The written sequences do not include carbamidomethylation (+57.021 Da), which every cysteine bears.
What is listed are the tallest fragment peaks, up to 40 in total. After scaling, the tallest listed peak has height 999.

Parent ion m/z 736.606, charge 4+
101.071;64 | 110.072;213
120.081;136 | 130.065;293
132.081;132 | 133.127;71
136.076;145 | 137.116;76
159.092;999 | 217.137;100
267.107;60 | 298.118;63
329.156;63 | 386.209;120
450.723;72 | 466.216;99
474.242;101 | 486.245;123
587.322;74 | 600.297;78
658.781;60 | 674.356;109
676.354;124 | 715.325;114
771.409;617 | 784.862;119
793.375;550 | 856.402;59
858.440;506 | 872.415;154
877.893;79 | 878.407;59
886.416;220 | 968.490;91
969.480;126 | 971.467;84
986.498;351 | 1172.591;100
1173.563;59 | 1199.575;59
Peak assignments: 159.092 = Imm-W, 771.409 = y7, 793.375 = b14²⁺, 858.440 = y8, 986.498 = y9, 886.416 = b15²⁺, 110.072 = Imm-H, 872.415 = y23³⁺, 969.480 = y9-NH3, 676.354 = b5, 486.245 = b8²⁺, 386.209 = y7²⁺, 784.862 = b14-NH3²⁺, 674.356 = y6, 474.242 = y4, 1172.591 = y10, 466.216 = b3, 968.490 = y9-H2O, 971.467 = b8, 877.893 = b15-NH3²⁺, 600.297 = b10²⁺, 587.322 = y5, 450.723 = b7²⁺, 101.071 = Imm-Q, 329.156 = b2, 1199.575 = b10
Best match: [Carbamyl]-ERHPISHAIDGTNNWWQSPSIQNGR
Confidence: 99%
PTMs: carbamylation on the N-terminus
Elemental formula: C126H187N43O40
Calculated mass: 2942.3920 Da
Explained intensity: 79%
Bond coverage: 14 of 24
Organism: Homo sapiens
Observed mass: 2942.395 Da
Residues the ladder does not order: E1-R2, P4-I5, S6-H7, I9-D10, G11-N14, Q22-R25

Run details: This sample is of Homo sapiens origin. The protease used was trypsin. Fragmentation: HCD.